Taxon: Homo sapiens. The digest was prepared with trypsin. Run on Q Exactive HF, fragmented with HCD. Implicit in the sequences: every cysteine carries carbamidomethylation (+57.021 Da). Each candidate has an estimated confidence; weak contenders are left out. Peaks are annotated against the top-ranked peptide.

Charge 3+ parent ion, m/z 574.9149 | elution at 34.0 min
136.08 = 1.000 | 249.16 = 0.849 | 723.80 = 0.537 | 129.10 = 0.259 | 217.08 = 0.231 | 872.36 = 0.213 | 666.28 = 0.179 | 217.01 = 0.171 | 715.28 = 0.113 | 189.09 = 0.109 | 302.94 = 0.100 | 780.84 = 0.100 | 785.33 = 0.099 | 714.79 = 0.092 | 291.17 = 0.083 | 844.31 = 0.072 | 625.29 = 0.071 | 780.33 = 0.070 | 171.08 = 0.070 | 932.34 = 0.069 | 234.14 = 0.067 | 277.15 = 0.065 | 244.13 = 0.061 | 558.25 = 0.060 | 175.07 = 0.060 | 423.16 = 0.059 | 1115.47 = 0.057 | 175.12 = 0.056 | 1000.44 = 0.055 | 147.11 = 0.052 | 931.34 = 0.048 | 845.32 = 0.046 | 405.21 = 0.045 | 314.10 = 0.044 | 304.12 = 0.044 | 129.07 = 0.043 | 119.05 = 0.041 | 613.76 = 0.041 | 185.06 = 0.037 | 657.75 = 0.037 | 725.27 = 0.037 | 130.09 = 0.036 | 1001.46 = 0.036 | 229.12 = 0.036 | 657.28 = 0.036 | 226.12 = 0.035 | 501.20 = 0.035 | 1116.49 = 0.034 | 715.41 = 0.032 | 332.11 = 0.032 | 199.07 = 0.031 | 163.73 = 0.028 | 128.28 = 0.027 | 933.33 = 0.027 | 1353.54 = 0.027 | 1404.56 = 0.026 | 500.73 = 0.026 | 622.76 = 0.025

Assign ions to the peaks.
y1-H2O = 129.10, y1-NH3 = 130.09, Imm-Y = 136.08, y1 = 147.11, int(SE-CO) = 189.09, int(SE-H2O) = 199.07, int(SE) = 217.08, int(ID) = 229.12, y2 = 234.14, int(DK) = 244.13, a2 = 249.16, b2 = 277.15, y3 = 291.17, int(DSE-H2O) = 314.10, int(DSE) = 332.11, y4 = 405.21, y9 2+ = 500.73, y10 2+ = 558.25, y11-H2O 2+ = 613.76, y11 2+ = 622.76, y6 = 625.29, y12-H2O 2+ = 657.28, y12 2+ = 666.28, y13-H2O 2+ = 714.79, y13-NH3 2+ = 715.28, y13 2+ = 723.80, y14 2+ = 780.33, y14 2+ iso1 = 780.84, y7 = 785.33, y8 = 872.36, y9 = 1000.44, y10 = 1115.47

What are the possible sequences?
YIDSEDKSCGYNGSK (confidence 0.99)

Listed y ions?
y1, y2, y3, y4, y6, y7, y8, y9, y10, y11, y12, y13 and y14.

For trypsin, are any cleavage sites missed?
Count: 1. Location: after K7.

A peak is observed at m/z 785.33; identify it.
The ion y7 gives the peak at m/z 785.33; it corresponds to the last 7 residues (CGYNGSK), charge 1+.